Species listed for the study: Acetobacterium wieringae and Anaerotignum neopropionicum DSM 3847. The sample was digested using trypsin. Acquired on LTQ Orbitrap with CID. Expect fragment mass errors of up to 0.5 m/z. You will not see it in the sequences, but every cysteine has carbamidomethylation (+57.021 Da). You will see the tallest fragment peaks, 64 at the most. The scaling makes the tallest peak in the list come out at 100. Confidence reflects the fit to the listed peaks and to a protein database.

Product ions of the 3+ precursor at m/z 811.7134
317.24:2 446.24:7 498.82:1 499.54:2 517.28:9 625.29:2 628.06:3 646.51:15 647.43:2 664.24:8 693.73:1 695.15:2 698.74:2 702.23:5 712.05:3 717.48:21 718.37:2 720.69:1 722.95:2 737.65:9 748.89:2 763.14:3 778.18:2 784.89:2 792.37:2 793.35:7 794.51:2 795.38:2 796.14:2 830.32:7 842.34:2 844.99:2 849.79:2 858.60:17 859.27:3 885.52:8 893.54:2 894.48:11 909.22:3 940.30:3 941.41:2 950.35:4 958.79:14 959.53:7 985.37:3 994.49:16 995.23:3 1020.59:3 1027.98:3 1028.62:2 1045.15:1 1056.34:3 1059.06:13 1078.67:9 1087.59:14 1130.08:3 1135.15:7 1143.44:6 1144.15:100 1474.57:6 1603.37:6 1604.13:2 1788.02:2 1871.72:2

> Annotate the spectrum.
y3 +GIK (317.24); y4 +E (446.24); y5 +A (517.28); y6 +E (646.51); y7 +A (717.48); y8 +L (830.32); y9 +E (959.53); y14^2 (763.14); y19^2 (1027.98); b6 (664.24); b8 +MN (909.22); b9 +F (1056.34); b12^2 +EM(ox)A (702.23); b13 +A (1474.57); b13^2 (737.65); b15^2 +EL (858.60); b16^2 +A (894.48); b17^2 +E (958.79); b18^2 +A (994.49); b19^2 +E (1059.06); b20^2 +G (1087.59); b21^2 +I (1144.15); b14-18^2 (793.35); b15-18^2 (849.79); b18-18^2 (985.37); b21-18^2 (1135.15); y20^2 or b20-18^2 (1078.67); y6 isotope (647.43); y7 isotope (718.37)

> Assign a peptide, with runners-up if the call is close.
NYTGDIMNFEM(ox)AAELAEAEGIK (very likely, 90%)

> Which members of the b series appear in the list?
b6, b8, b9, b12, b13, b15, b16, b17, b18, b19, b20 and b21.

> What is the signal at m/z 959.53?
mz=959.53; ion=y9; description=the last 9 residues (ELAEAEGIK), charge 1+

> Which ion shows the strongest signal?
What appears at m/z 1144.15 is b21^2, namely the first 21 residues (NYTGDIMNFEMAAELAEAEGI), charge 2+.